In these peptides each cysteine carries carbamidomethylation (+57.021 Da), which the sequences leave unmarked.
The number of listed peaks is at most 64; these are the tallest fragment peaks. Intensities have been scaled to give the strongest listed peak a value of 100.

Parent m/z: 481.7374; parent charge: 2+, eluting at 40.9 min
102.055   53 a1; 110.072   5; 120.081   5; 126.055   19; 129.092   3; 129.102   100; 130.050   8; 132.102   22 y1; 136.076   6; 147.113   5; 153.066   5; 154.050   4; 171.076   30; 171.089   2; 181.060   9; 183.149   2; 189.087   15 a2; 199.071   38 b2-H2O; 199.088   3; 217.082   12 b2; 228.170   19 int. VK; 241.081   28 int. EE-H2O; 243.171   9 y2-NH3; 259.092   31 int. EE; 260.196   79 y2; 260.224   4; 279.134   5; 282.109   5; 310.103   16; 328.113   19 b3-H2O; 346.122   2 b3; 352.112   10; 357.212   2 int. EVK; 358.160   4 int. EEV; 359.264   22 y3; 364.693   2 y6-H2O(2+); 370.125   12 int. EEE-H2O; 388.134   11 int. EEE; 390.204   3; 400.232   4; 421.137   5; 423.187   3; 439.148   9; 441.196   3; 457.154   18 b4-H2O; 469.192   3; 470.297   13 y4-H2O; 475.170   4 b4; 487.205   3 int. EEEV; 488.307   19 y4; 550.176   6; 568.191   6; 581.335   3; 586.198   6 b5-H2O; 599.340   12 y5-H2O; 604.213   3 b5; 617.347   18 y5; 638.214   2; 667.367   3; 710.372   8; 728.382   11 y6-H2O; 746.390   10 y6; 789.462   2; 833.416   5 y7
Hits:
1. ESEEEVKL 0.99
Modifications: none
Monoisotopic mass: 961.4604 Da
Mass error: -0.2 ppm
Share of listed intensity explained: 62%
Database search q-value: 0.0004
Protein: Heterogeneous nuclear ribonucleoprotein H2 (HNRNPH2, P55795)
Taxon: Homo sapiens
Order not shown by the fragments: none

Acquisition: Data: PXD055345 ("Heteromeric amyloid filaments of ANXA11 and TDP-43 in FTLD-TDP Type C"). Sample source (organism): Homo sapiens. Conditions of this sample: material: prefrontal cortex, sarkosyl-insoluble filament extract; clinical group: FTLD-TDP type C; extract: sarkosyl-insoluble, chymotrypsin digest; fraction: 5. Proteins were cut into peptides with chymotrypsin. Mass spectrometer: Q Exactive Plus. Fragmentation method: HCD.